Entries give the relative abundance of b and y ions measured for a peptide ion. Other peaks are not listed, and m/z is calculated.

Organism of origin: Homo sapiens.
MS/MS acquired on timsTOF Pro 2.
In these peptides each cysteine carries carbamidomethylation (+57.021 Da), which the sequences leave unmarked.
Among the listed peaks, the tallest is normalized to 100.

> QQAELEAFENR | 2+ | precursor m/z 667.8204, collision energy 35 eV
457.204 : 100 "b4"
570.288 : 96 "b5"
636.310 : 64 "y5"
765.353 : 55 "y6"
878.437 : 80 "y7"
1007.479 : 75 "y8"
1078.516 : 50 "y9"
1206.575 : 36 "y10"

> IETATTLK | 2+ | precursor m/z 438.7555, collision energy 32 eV
243.134 : 100 "b2"
361.245 : 41 "y3"
462.292 : 97 "y4"
533.329 : 74 "y5"
634.377 : 45 "y6"
763.420 : 48 "y7"

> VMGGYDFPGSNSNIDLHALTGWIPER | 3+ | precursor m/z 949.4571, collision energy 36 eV
401.214 : 56 "y3"
486.269 : 47 "y8²⁺"
514.298 : 40 "y4"
623.249 : 42 "b6"
700.378 : 51 "y5"
704.373 : 53 "y12²⁺"
770.318 : 45 "b7"
867.371 : 30 "b8"
918.474 : 55 "y16²⁺"
971.531 : 54 "y8"
994.962 : 62 "b19²⁺"
1039.027 : 100 "y19²⁺"
1042.568 : 64 "y9"
1179.627 : 19 "y10"
1251.606 : 26 "y22²⁺"
1308.628 : 45 "y24²⁺"

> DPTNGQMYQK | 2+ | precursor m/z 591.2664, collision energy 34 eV
438.235 : 92 "y3"
569.275 : 39 "y4"
613.258 : 37 "b6"
697.334 : 44 "y5"
744.298 : 12 "b7"
754.355 : 33 "y6"
868.398 : 63 "y7"
969.446 : 53 "y8"
1035.420 : 100 "b9"

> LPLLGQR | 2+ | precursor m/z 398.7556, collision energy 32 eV
324.228 : 61 "b3"
360.199 : 100 "y3"
473.283 : 26 "y4"
586.367 : 72 "y5"
683.420 : 48 "y6"